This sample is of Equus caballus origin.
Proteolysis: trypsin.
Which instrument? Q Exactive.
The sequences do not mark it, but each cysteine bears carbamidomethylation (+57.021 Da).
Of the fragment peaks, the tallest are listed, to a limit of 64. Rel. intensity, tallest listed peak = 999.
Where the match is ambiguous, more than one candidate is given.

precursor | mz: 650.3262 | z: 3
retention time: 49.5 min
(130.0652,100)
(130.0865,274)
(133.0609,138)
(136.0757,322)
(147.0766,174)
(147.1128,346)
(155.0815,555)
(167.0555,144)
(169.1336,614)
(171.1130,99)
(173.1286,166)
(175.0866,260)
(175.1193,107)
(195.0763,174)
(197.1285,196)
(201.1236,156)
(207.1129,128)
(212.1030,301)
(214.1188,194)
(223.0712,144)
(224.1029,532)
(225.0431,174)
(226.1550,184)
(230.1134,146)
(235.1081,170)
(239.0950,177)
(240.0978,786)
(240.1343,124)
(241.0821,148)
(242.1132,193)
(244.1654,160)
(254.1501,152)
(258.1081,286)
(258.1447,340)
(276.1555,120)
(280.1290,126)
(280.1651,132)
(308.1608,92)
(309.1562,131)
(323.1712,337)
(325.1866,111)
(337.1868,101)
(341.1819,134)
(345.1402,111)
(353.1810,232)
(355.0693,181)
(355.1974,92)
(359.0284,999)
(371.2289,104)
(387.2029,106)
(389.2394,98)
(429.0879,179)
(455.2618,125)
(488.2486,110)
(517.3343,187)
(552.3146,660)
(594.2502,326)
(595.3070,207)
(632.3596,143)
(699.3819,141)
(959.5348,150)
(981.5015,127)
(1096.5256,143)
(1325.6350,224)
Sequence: EQLGPVTQDFW[Oxidation]DKLEK - leaning
Ion assignments: y1 147.11; y2 276.16; y3 389.24; y4 517.33; y5 632.36; y7 981.50; y8 1096.53; y10 1325.64; b2 258.11; y1-17 130.09; y2-18 258.14; y3-18 371.23; b2-18 240.10; b2-17 241.08; b3-18 353.18; a2 230.11; internal GPV 254.15; internal TQD 345.14; internal GPVT 355.20